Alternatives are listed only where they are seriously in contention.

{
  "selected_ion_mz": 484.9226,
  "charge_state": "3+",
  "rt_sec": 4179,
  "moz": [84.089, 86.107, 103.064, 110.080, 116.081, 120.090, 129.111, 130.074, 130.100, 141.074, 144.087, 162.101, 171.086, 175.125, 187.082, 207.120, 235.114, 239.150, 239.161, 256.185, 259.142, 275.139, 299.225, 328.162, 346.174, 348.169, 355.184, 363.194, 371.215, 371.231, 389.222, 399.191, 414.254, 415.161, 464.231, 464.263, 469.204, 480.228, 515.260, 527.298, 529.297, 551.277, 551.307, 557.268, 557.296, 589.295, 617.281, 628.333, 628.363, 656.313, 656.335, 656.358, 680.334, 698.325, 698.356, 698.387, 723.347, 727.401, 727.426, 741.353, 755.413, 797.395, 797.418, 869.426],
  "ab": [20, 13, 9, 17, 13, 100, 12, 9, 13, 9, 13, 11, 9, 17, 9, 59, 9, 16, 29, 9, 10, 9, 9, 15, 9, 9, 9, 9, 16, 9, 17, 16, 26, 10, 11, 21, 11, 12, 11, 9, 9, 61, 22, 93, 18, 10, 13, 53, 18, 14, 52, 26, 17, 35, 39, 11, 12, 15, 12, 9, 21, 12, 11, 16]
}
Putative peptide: VRDN[+0.9840]AVVFSTSTR
P(correct): 95%
Calculated monoisotopic mass: 1451.7369 Da
Mass error: +6.3 ppm
Backbone bonds with an ion: 6 of 12
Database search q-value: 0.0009
Source protein: Aconitate hydratase B (acnB, P56418)
Residues: 776-788
Organism: Helicobacter pylori
Neutral mass: 1451.746 Da
Residues whose order the peaks leave open: V1-A5, S9-T10, T12-R13
Marked peaks: 363.194 y3, 551.277 y5, 698.356 y6, 797.418 y7, 557.268 b5, 656.335 b6, 755.413 b7, 589.295 b11^2, 259.142 y2-NH3, 130.074 y2-NH3^2, 346.174 y3-NH3, 680.334 y6-H2O, 239.150 b2-NH3, 469.204 b4-NH3

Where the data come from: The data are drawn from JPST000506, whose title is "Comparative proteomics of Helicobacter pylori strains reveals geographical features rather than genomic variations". Recorded for this sample: organism: Helicobacter pylori. The peptides result from digestion with trypsin.